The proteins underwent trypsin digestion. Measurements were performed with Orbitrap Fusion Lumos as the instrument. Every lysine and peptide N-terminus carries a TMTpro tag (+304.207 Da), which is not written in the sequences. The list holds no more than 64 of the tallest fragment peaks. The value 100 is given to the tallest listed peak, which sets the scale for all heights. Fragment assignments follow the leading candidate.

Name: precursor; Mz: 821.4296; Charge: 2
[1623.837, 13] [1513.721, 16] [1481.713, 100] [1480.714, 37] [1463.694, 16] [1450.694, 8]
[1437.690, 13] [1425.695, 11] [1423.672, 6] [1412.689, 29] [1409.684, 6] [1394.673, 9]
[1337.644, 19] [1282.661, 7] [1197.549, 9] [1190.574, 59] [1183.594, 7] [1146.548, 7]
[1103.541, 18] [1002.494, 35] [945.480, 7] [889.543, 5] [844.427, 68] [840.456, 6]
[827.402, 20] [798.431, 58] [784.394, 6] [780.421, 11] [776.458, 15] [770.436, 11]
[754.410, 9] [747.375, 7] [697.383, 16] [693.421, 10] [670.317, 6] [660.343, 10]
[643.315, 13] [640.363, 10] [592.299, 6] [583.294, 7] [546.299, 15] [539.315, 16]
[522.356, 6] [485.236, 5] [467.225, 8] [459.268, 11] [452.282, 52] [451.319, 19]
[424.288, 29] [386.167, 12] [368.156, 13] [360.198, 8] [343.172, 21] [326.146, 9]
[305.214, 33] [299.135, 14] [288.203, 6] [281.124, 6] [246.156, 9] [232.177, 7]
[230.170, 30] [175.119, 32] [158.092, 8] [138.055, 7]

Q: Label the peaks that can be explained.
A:
175.12: y1 +R
246.16: y2 +A
360.20: y3 +N
459.27: y4 +V
546.30: y5 +S
660.34: y6 +N
747.38: y7 +S
844.43: y8 +P
945.48: y9 +T
1002.49: y10 +G
1103.54: y11 +T
1190.57: y12 +S
452.28: b1 +F
539.32: b2 +S
640.36: b3 +T
697.38: b4 +G
798.43: b5 +T
1183.59: b9
1282.66: b10 +V
158.09: y1-NH3
343.17: y3-NH3
643.32: y6-NH3
827.40: y8-NH3
780.42: b5-H2O
424.29: a1
770.44: a5
281.12: PSN-H2O internal
299.14: PSN internal
386.17: PSNS internal
485.24: PSNSV internal
305.21: tag ion

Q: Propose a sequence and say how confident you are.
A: FSTGTPSNSVNAR [0.99]

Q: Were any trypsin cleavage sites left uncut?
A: No missed cleavages.